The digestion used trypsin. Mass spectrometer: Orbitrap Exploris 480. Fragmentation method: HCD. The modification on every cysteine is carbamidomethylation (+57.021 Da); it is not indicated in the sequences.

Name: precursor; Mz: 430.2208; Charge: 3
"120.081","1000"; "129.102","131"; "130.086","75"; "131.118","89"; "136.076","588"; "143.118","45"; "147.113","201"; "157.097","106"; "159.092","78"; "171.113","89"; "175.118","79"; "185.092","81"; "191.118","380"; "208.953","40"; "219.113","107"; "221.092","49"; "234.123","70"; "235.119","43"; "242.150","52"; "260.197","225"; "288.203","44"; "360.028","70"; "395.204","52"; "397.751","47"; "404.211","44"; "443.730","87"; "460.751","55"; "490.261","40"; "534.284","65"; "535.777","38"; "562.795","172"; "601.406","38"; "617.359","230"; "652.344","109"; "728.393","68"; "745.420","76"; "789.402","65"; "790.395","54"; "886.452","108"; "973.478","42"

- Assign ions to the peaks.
  147.113	y1 +K
652.344	y5
789.402	y6 +H
395.204	y6++
886.452	y7 +P
443.730	y7++
973.478	y8 +S
535.777	y9++ +P
219.113	b2 +FA
129.102	y1-H2O
130.086	y1-NH3
191.118	a2
157.097	int(GV)
185.092	int(PS)
235.119	int(PH)
120.081	Imm-F
136.076	Imm-Y
159.092	Imm-W

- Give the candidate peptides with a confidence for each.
  FAPSPHGVYWK
Chance of being right: 99%

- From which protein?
  Probable periplasmic binding protein of glycerol tranporter (pRL90080, Q1M8Q0, Rhizobium johnstonii), residues 372 to 382 (not unique: other genes encoding it, 4).